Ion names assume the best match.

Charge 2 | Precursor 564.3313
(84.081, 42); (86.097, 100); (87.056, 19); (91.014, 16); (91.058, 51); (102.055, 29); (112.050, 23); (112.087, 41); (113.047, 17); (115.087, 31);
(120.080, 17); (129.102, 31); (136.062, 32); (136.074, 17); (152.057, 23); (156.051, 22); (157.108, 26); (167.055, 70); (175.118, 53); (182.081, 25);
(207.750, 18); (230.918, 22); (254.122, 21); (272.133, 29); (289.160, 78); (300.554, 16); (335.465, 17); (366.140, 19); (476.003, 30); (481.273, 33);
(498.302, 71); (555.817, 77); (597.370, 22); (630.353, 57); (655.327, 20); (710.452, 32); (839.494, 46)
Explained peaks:
m/z 175.118: y1 +R
m/z 289.160: y2 +N
m/z 630.353: y5 +VLE
m/z 498.302: b4
m/z 597.370: b5 +V
m/z 710.452: b6 +L
m/z 839.494: b7 +E
m/z 157.108: y1-H2O
m/z 272.133: y2-NH3
m/z 481.273: b4-NH3
m/z 555.817: precursor-NH3^2
m/z 86.097: immonium L/I
m/z 87.056: immonium N
m/z 102.055: immonium E
m/z 112.087: immonium R-NH3
Peptide call: RLIDVLENR
Probability: 0.99
Formula: C48H86N16O15 | Monoisotopic mass: 1126.6459 Da | Explained intensity: 55% | Cleavages seen: 5 of 8 | Species: Homo sapiens | Residues the ladder does not order: R1-D4

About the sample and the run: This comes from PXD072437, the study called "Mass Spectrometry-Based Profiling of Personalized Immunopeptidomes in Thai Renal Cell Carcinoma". The sample was sourced from Homo sapiens. Recorded for this sample: material: kidney tumour tissue; clinical group: renal cell carcinoma; extract: HLA class I immunopeptides (W6/32 immunoprecipitation); fraction: 3. No digest: the peptides were measured without adding a protease. Note that the instrument was Q Exactive HF.